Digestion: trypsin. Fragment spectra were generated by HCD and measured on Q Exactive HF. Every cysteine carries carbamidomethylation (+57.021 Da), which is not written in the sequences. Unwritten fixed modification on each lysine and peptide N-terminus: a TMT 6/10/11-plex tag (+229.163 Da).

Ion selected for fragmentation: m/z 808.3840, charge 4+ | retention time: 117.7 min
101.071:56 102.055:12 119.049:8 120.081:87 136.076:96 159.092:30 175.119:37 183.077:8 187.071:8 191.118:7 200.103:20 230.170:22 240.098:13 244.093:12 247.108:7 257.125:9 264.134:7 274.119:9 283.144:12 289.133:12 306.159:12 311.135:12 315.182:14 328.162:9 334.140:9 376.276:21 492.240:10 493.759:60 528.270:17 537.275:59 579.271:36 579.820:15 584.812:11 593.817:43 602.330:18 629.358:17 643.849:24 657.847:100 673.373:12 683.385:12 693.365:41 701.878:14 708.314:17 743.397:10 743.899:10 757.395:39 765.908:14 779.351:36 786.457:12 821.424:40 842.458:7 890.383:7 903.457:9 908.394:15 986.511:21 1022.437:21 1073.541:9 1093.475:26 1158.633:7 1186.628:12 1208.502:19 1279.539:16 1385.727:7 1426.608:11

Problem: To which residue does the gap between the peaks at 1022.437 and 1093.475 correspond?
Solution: Spacing 71.038 -> alanine (A), residue mass 71.037.

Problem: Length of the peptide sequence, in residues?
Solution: It has 25 residues.

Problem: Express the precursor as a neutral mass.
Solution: 3229.507 Da, i.e. (m/z − 1.00728) × 4.

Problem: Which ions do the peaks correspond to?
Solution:
y1 175.119
y2 306.159
y3 492.240
y4 579.271
y5 708.314
y6 779.351
y7 908.394
y8 1022.437
y9 1093.475
y10 1208.502
y11 1279.539
y12 1426.608
b3 629.358
b3++ 315.182
b6 986.511
b6++ 493.759
b7 1073.541
b7++ 537.275
b8 1186.628
b8++ 593.817
b9++ 657.847
b10 1385.727
b10++ 693.365
b11++ 757.395
b12++ 821.424
y2-NH3 289.133
y7-H2O 890.383
b7-H2O++ 528.270
b8-H2O++ 584.812
a8 1158.633
internal AD 187.071
internal QA 200.103
internal QD 244.093
internal QQ 257.125
internal SW 274.119
internal QAQ 328.162
internal FAD 334.140
imm(Q) 101.071
imm(E) 102.055
imm(F) 120.081
imm(Y) 136.076
imm(W) 159.092
intact tag 230.170

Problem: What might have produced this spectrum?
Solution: RQDLEDSLQAQQYFADANEAESWMR 99%

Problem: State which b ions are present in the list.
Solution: b3, b6, b7, b8, b9, b10, b11 and b12.

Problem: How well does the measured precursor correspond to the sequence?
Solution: Calculated m/z: 808.3807; error: +4.1 ppm.

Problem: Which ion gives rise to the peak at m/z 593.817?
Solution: That peak, m/z 593.817, is b8++: the first 8 residues (RQDLEDSL), charge 2+.